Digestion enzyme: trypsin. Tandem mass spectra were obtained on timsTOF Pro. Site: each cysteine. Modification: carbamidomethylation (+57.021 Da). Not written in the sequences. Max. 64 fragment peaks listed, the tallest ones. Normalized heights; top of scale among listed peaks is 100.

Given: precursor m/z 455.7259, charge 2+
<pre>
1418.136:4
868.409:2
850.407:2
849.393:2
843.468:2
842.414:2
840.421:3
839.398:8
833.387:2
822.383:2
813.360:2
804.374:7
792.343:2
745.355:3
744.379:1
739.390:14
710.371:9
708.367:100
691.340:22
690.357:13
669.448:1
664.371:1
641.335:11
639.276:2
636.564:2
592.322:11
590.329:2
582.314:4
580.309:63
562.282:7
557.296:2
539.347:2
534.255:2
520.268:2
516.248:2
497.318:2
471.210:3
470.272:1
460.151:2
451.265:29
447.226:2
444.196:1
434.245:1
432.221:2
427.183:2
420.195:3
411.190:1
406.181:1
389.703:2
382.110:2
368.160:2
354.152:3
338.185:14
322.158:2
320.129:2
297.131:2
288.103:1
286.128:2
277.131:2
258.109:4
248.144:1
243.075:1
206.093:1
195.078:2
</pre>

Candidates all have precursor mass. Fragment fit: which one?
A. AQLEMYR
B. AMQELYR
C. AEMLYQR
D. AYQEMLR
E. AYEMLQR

Final answer: B, AMQELYR.

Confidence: near certain, 99%
Marked peaks:
mz,ion
258.109,QE internal
338.185,y2
434.245,y3-NH3
451.265,y3
534.255,QELY internal
580.309,y4
690.357,y5-H2O
691.340,y5-NH3
708.367,y5
822.383,y6-NH3
839.398,y6